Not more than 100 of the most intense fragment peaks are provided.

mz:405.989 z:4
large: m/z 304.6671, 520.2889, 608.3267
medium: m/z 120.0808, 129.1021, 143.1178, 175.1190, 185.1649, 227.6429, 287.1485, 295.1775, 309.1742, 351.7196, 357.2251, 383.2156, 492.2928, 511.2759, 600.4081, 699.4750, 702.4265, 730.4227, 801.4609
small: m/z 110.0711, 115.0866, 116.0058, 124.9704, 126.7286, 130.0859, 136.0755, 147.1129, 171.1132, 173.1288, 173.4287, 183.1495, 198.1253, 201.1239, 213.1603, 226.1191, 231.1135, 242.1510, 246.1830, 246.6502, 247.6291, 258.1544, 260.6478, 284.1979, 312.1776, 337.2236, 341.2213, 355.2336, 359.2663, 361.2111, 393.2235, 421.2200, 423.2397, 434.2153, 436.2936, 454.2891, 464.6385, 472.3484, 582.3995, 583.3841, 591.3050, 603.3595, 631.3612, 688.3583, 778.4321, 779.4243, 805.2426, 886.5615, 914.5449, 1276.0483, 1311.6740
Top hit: VTRYPILGIPQAHR - 99%
PTMs: none
Chemical formula: C74H121N23O18
Theoretical neutral mass: 1619.9260 Da
Matched intensity: 60%
Source protein: Mitotic interactor and substrate of PLK1 (MISP, Q8IVT2)
Species: Homo sapiens
Precursor neutral mass: 1619.927 Da
Stretches of unproven order: V1-T2
Fragment matches: {"y1": 175.1190, "y2": 312.1776, "y3": 383.2156, "y4": 511.2759, "y5": 608.3267, "y5++": 304.6671, "y6++": 361.2111, "y7": 778.4321, "b2": 201.1239, "b3": 357.2251, "b4": 520.2889, "b4++": 260.6478, "b5++": 309.1742, "b6": 730.4227, "y4-NH3++": 247.6291, "y5-NH3": 591.3050, "a2": 173.1288, "a4": 492.2928, "a6": 702.4265, "internal-LG-CO": 143.1178, "internal-LG": 171.1132, "internal-PQ-CO": 198.1253, "internal-PQ": 226.1191, "internal-TR": 258.1544, "internal-ILG": 284.1979, "internal-TRY": 421.2200, "internal-PQAH": 434.2153, "immonium H": 110.0711, "immonium Y": 136.0755}

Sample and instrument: The sample was sourced from Homo sapiens. The sample: strain: HepG2; material: cell lysate; extract: RNA pulldown, in-gel tryptic digest. Protease for the digest: trypsin. Note that the data were acquired on Orbitrap Fusion with HCD fragmentation.